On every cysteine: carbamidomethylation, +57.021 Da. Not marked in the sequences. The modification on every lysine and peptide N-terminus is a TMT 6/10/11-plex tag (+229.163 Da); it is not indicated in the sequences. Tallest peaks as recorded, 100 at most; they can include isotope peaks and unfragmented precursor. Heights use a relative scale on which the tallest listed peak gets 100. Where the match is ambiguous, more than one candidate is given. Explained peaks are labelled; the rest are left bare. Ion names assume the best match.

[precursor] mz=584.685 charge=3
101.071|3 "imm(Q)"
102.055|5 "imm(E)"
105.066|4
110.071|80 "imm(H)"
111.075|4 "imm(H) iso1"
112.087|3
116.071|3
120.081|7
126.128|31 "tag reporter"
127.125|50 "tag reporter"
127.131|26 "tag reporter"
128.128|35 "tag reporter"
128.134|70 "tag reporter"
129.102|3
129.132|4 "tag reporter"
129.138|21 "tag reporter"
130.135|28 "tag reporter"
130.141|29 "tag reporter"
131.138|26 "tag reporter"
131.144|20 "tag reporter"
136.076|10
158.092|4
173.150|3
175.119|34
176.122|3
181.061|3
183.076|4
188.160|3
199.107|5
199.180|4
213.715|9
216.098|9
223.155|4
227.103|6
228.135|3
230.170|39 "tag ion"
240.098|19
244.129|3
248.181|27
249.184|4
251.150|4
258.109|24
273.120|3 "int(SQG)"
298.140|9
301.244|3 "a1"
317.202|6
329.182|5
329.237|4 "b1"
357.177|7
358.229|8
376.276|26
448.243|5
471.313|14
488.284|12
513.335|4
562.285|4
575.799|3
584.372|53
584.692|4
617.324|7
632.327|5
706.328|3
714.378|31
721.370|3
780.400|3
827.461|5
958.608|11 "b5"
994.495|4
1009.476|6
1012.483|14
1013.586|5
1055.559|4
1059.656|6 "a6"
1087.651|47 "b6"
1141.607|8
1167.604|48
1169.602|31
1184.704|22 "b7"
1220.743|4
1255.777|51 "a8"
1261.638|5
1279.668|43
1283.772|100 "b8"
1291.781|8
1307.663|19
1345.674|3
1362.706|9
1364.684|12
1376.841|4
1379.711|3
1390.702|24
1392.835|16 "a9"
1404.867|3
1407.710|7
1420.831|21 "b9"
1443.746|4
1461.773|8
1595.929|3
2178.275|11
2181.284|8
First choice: VSQGKEPVHLLS (confidence 80%)

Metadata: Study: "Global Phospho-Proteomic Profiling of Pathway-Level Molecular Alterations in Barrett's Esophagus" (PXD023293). Species of origin: Homo sapiens. Experimental condition: material: esophageal biopsy; multiplexed: Barrett's esophagus, paired adjacent normal and non-Barrett's control biopsies. Digested with trypsin. Source instrument: Q Exactive HF-X. Multiply charged fragments may be listed at their singly charged m/z, since the data were charge-deconvoluted.